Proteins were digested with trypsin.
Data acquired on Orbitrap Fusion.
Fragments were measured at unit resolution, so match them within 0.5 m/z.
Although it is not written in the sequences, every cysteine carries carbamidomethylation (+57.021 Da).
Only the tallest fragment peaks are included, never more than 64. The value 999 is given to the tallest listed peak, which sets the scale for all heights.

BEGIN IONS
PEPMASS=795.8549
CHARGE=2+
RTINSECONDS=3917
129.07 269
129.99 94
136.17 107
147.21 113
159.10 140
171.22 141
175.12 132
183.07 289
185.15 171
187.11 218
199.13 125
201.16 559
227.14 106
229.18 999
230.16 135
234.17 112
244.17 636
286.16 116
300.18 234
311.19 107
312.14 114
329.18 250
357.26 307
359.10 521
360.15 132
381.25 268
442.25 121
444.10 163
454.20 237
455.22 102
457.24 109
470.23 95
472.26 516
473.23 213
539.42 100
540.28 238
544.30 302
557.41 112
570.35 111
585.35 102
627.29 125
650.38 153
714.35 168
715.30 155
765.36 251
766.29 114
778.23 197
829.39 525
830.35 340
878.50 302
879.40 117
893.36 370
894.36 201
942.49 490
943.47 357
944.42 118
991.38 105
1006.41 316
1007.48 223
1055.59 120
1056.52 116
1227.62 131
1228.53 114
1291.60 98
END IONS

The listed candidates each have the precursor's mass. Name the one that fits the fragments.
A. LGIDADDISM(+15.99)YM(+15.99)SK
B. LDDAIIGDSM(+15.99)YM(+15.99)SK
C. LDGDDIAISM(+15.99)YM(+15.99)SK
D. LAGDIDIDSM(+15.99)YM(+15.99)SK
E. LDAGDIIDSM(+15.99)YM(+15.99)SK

Option: E; peptide: LDAGDIIDSM(+15.99)YM(+15.99)SK.

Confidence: 99%
Peak annotations: y1+ 147.21 | y2+ 234.17 | y3+ 381.25 | y4+ 544.30 | y6+ 778.23 | y7+ 893.36 | y8+ 1006.41 | y11+ 1291.60 | b2+ 229.18 | b3+ 300.18 | b4+ 357.26 | b5+ 472.26 | b6+ 585.35 | y1-H2O+ 129.07 | b5-H2O+ 454.20 | a2+ 201.16 | a4+ 329.18 | a6+ 557.41 | imm(Y) 136.17 | b5+ iso1 473.23 | y7+ iso1 894.36 | y8+ iso1 1007.48